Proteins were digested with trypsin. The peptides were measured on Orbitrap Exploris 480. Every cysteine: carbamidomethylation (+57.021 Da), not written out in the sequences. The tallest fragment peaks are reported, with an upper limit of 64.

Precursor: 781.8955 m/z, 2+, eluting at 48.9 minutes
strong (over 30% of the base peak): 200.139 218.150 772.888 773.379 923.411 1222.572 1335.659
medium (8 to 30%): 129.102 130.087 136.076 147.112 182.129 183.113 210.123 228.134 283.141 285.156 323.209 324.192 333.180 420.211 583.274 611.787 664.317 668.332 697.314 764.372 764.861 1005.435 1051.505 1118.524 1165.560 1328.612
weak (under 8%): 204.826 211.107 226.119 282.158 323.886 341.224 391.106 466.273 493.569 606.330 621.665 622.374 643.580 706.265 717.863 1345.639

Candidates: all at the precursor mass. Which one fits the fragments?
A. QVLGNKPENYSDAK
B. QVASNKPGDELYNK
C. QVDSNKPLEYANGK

Choose A, QVLGNKPENYSDAK. How many b and y ions match? 17 for A, 5 for B and 5 for C.

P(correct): 0.99
Fragment assignments:
* 129.10 = y1-H2O
* 130.09 = y1-NH3
* 136.08 = immonium Y
* 147.11 = y1
* 200.14 = a2
* 210.12 = b2-H2O
* 211.11 = b2-NH3
* 218.15 = y2
* 228.13 = b2
* 285.16 = internal-LGN
* 323.21 = b3-H2O
* 324.19 = b3-NH3
* 333.18 = y3
* 341.22 = b3
* 420.21 = y4
* 583.27 = y5
* 611.79 = y11(2+)
* 622.37 = b6-H2O
* 664.32 = b12-H2O(2+)
* 668.33 = y12(2+)
* 697.31 = y6
* 706.27 = internal-PENYSD
* 717.86 = y13(2+)
* 772.89 = prec-H2O(2+)
* 773.38 = prec-NH3(2+)
* 923.41 = y8
* 1051.51 = y9
* 1165.56 = y10
* 1222.57 = y11
* 1328.61 = b12-NH3
* 1335.66 = y12
* 1345.64 = b12